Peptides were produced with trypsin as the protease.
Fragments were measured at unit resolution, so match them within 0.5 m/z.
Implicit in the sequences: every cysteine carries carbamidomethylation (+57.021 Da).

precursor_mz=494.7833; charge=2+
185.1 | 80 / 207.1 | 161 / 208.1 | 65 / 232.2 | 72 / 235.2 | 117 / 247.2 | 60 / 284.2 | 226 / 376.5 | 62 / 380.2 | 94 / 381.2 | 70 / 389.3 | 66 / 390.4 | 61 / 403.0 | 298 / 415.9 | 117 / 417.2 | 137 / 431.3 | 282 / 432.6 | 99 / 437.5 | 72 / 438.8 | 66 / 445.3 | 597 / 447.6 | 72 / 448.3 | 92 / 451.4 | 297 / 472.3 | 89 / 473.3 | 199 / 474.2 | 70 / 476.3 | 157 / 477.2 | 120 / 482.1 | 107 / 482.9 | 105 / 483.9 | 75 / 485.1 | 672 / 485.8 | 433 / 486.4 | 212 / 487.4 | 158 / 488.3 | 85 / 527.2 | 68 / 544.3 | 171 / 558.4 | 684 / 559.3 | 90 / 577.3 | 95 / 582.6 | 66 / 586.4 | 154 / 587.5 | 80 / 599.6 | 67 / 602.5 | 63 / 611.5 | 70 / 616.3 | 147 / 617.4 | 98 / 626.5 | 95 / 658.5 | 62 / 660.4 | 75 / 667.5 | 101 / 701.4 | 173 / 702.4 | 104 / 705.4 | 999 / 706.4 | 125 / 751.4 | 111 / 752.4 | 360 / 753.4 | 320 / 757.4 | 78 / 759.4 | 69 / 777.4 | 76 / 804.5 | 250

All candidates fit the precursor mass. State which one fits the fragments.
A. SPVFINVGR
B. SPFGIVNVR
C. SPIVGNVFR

Option A. The matched b and y ions number 13 for A, 6 for B and 5 for C.

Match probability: 99%
Peaks accounted for: 185.1 -> b2, 232.2 -> y2, 284.2 -> b3, 403.0 -> y7^2, 431.3 -> b4, 445.3 -> y4, 451.4 -> y8^2, 485.8 -> prec-H2O^2, 544.3 -> b5, 558.4 -> y5, 559.3 -> y5 iso1, 658.5 -> b6, 705.4 -> y6, 706.4 -> y6 iso1, 757.4 -> b7, 804.5 -> y7